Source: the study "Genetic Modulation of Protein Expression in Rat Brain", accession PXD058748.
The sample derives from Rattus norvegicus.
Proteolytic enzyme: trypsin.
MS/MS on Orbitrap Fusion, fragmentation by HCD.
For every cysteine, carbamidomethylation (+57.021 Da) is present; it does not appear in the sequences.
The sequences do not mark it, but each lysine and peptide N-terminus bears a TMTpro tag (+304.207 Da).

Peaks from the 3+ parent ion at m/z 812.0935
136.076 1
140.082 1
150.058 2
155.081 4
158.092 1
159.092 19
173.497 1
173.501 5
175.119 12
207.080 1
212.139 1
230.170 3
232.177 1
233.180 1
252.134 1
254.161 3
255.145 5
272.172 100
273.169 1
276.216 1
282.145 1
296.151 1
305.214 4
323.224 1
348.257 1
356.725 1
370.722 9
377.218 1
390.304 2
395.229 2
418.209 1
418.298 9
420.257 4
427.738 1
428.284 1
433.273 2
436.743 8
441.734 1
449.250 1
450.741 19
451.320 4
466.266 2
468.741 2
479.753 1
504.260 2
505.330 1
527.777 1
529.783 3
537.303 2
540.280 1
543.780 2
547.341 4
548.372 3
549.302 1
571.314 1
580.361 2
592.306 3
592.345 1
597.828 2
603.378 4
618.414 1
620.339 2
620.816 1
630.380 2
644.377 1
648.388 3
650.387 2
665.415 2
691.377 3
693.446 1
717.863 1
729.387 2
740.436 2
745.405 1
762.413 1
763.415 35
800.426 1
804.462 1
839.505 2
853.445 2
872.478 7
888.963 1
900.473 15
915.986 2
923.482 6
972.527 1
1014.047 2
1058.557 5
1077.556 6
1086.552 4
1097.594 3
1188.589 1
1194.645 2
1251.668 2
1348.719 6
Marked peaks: 155.08 is int. PG | 158.09 is y(1)-NH3 | 159.09 is Imm-W | 175.12 is y(1) | 252.13 is int. PGP | 254.16 is y(2)-H2O | 255.15 is y(2)-NH3 | 272.17 is y(2) | 282.15 is int. PPS | 305.21 is whole tag | 390.30 is a(1) | 395.23 is int. PPSL | 418.30 is b(1) | 441.73 is b(5)-H2O++ | 450.74 is b(5)++ | 466.27 is int. PPSLA | 537.30 is int. PPSLAA | 543.78 is b(6)++ | 547.34 is b(2) | 549.30 is y(11)++ | 592.31 is b(7)++ | 597.83 is y(12)++ | 620.82 is b(8)++ | 630.38 is b(3)-H2O | 648.39 is b(3) | 717.86 is b(10)++ | 729.39 is y(7) | 745.41 is b(4)-H2O | 763.42 is b(4) | 800.43 is y(8) | 853.45 is b(13)++ | 872.48 is a(5) | 888.96 is b(14)++ | 900.47 is b(5) | 1058.56 is a(6) | 1086.55 is b(6) | 1097.59 is y(11) | 1194.65 is y(12) | 1251.67 is y(13) | 1348.72 is y(14)
Candidate peptides:
  IETDHWPGPPSLAAIGTDPR [very strong, 99%]
Modifications: only the fixed ones
Precursor mass error: -1.1 ppm
Intensity explained: 72%
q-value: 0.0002
Order not fixed by the main ion series: S11-L12, I15-D18